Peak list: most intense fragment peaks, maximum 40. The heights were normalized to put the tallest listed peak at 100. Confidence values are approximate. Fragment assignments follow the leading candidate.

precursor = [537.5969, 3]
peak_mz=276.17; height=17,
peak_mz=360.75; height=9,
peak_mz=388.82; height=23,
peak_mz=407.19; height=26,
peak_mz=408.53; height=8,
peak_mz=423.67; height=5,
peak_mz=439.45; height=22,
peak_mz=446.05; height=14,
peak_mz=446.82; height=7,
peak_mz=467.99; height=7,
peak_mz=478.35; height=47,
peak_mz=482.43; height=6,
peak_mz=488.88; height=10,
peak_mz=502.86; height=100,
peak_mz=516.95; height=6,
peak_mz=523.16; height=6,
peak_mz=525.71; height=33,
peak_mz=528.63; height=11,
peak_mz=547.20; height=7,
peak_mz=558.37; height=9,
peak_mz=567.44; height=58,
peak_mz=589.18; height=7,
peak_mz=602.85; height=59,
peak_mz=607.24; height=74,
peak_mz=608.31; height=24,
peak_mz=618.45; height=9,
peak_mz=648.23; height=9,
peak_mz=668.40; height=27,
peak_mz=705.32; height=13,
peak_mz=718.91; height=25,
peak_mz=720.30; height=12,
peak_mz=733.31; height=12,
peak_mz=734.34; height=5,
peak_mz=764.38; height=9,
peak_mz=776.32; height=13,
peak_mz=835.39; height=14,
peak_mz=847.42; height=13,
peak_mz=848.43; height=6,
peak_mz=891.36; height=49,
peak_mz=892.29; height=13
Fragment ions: y2 = 276.17; y3 = 407.19; y4 = 478.35; y5 = 607.24; y6 = 720.30; y6(2+) = 360.75; y7 = 835.39; y9(2+) = 482.43; b3 = 547.20; b4 = 648.23; b5 = 705.32; b6 = 776.32; b6(2+) = 388.82; b7 = 891.36; b7(2+) = 446.05; b8(2+) = 502.86; b9(2+) = 567.44; b10(2+) = 602.85; b11(2+) = 668.40; b12(2+) = 718.91; b9-H2O(2+) = 558.37; y5 isotope = 608.31; b7 isotope = 892.29
Assignment: [TMT6plex]-ADMTGADIEAMTR, near certain
Molecular formula: C62[13C]4H112N17[15N]O24S2
Mass error: +2.8 ppm
Intensity explained: 79%
Protein: Large ribosomal subunit protein uL11 (rplK, P0A7J9)
Measured neutral mass: 1609.769 Da
Residues the ladder does not order: A1-M3

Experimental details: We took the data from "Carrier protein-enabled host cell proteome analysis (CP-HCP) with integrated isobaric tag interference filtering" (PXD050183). Taxon: Escherichia coli. Recorded for this sample: strain: DH5-alpha; material: cell lysate digest; medium: LB broth. Protein digestion was performed with trypsin. Instrument: Orbitrap Fusion; fragmentation: CID. Fragment m/z values are accurate only to about 0.5.